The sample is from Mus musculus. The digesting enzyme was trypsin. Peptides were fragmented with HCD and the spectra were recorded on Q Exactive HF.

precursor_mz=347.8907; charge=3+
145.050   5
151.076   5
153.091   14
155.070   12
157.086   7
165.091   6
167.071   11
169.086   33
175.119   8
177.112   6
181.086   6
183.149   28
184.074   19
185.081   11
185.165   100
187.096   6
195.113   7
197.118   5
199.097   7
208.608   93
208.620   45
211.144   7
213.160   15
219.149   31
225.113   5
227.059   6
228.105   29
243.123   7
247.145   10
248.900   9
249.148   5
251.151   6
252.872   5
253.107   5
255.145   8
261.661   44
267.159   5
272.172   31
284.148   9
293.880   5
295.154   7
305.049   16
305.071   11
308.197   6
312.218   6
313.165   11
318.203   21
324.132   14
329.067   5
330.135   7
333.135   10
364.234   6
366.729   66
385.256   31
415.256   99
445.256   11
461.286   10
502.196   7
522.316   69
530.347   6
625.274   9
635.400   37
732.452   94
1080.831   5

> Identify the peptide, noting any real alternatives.
1) VLPPLHLPR: firm, 99%

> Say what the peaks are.
175.119 y1
272.172 y2
385.256 y3
522.316 y4
261.661 y4 2+
635.400 y5
318.203 y5 2+
732.452 y6
366.729 y6 2+
415.256 y7 2+
213.160 b2
255.145 y2-NH3
185.165 a2
183.149 LP-CO internal
195.113 PP internal
211.144 LP internal
251.151 LH internal
308.197 LPP internal
364.234 LHL internal
445.256 PPLH internal
461.286 PLHL internal

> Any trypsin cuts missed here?
Missed cleavages: none.